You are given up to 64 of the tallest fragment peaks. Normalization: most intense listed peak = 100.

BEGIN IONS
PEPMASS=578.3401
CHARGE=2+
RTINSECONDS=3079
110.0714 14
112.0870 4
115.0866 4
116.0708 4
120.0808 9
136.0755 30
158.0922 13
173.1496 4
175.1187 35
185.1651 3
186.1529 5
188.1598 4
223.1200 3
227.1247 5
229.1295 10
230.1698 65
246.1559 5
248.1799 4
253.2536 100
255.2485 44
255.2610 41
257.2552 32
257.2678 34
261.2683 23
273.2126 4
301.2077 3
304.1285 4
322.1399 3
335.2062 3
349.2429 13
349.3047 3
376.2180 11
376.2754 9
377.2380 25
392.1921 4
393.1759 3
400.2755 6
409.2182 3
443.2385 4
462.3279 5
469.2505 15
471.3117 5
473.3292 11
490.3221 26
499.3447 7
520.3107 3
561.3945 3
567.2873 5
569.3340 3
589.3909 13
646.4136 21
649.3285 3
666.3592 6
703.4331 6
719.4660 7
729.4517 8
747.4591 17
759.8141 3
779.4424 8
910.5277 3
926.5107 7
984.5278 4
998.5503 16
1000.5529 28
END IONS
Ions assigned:
mz,ion
175.1187,y1
246.1559,y2
409.2182,y3
567.2873,y5
666.3592,y6
779.4424,y7
377.2380,b1
490.3221,b2
589.3909,b3
646.4136,b4
747.4591,b5
910.5277,b6
158.0922,y1-NH3
229.1295,y2-NH3
392.1921,y3-NH3
649.3285,y6-NH3
729.4517,b5-H2O
349.2429,a1
462.3279,a2
561.3945,a3
719.4660,a5
569.3340,precursor-H2O(2+)
304.1285,internal-GTY-H2O
322.1399,internal-GTY
393.1759,internal-GTYA
112.0870,imm(R-NH3)
120.0808,imm(F)
136.0755,imm(Y)
230.1698,intact tag
Peptide: (tmt)-FLVGTYAR, probability 0.99
PTMs: a TMT 6/10/11-plex tag on the N-terminus
Theoretical neutral mass: 1154.6651 Da
Mass error: +0.5 ppm
Intensity explained: 43%
Backbone bonds with an ion: 7 of 7
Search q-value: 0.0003
Protein match: acetylornithine transaminase (KIW84_034826, A0A9D5B529)
Position in protein: 75-82
Order taken from the database: none

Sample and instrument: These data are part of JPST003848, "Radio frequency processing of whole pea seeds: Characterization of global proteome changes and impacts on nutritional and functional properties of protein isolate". The specimen is from Lathyrus oleraceus subsp. oleraceus. The sample: material: seed protein isolate. Peptides were produced with trypsin as the protease. Acquired on Q Exactive.